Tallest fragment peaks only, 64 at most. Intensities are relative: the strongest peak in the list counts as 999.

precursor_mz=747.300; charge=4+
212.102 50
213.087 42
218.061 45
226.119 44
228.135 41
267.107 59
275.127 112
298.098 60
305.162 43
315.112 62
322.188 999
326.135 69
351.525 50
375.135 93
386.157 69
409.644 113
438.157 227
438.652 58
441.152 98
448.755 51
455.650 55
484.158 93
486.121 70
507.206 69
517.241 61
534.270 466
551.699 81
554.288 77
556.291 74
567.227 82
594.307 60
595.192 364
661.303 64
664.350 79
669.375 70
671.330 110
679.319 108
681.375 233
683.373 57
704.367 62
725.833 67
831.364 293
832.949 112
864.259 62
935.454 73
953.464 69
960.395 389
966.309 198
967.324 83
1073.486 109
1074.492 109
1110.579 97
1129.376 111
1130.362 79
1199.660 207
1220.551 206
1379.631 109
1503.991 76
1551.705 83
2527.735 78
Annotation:
mz,ion
213.087,int PD
218.061,int GC(+57.02)
275.127,b2+
298.098,b4++
305.162,y2-NH3+
315.112,int C(+57.02)PG
322.188,y2+
375.135,b6++
517.241,y4-NH3+
534.270,y4+
595.192,b4+
661.303,y10++
671.330,y5+
831.364,y6+
960.395,y7+
966.309,b8+
1073.486,y8+
1074.492,y8+ isotope
1129.376,b9+
1220.551,y9+
Rank 1: HHC(+57.02)C(+57.02)PGC(+57.02)GYFC(+57.02)TAGTFLEC(+57.02)HPDFR
Estimated confidence: 99%
PTMs: carbamidomethylation on C3, carbamidomethylation on C4, carbamidomethylation on C7, carbamidomethylation on C11 and carbamidomethylation on C19
Elemental formula: C127H176N38O37S5
Theoretical neutral mass: 2985.1662 Da
Explained intensity: 54%
Taxon: Homo sapiens
Stretches of unproven order: P5-G6, C7-G8, F10-G14, P21-D22, F23-R24

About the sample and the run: Sample origin: Homo sapiens. Experimental condition: material: cultured colon cancer cells; method: Q Exactive LC-MS/MS. Proteins were proteolysed with trypsin. MS/MS fragmentation: HCD.